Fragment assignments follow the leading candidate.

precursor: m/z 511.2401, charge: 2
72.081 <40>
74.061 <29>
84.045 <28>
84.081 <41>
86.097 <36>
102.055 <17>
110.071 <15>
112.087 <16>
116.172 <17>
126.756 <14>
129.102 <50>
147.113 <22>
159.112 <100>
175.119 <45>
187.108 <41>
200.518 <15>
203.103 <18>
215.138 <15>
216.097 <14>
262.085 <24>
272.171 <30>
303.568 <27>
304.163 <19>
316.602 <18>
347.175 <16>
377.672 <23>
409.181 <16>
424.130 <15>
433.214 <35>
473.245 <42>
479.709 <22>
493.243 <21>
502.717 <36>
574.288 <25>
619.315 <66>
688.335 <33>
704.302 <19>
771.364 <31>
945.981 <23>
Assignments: 175.119 = y1 | 272.171 = y2 | 473.245 = y4 | 574.288 = y5 | 688.335 = y6 | 187.108 = b2 | 409.181 = y7-H2O++ | 159.112 = a2 | 72.081 = immonium V | 74.061 = immonium T | 112.087 = immonium R-NH3
Ranking: {"SVM(ox)NTSNPR": "very strong, 99%"}
PTMs: oxidation on M3
Molecular formula: C39H68N14O16S
Error: -0.2 ppm
Bond coverage: 6 of 8
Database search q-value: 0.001
Species: Bos taurus
Precursor neutral mass: 1020.466 Da
Order not shown by the fragments: S1-V2, S6-N7

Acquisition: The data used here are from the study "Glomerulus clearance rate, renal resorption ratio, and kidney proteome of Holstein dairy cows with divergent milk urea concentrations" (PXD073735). The origin of the sample is Bos taurus. Experimental condition: strain: German Holstein; material: kidney cortex and medulla; medium: total mixed ration, 15% crude protein. Proteins were proteolysed with trypsin. Tandem mass spectra were obtained on Q Exactive HF.